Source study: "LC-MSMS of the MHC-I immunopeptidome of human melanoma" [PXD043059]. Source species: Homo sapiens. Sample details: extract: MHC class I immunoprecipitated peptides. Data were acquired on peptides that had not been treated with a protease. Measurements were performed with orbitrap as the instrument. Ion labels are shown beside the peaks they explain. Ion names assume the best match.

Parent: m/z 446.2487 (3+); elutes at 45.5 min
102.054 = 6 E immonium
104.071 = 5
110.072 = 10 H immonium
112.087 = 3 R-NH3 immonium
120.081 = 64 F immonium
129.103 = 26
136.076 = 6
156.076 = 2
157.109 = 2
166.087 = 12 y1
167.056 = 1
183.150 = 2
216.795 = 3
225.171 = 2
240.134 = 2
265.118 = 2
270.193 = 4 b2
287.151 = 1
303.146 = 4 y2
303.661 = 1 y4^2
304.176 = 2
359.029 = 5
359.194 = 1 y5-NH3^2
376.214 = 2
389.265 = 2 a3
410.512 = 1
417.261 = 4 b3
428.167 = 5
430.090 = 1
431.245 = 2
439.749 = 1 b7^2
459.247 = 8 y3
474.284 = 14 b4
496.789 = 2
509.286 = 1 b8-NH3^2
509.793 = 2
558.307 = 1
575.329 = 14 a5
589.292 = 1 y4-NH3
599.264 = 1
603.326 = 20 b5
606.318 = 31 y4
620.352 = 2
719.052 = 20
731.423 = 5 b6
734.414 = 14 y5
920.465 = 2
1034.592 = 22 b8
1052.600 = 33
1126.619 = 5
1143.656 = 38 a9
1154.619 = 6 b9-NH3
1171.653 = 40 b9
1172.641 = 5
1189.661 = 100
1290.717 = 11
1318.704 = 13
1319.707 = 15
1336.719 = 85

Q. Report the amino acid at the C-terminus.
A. Phenylalanine [F].

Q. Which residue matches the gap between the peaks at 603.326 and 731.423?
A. It works out to 128.097, which fits lysine (K) (residue mass 128.095).

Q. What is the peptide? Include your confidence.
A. RLFGEKFRHF
Match probability: 99%

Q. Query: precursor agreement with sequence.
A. theoretical_mz=446.2473; error=+3.2 ppm.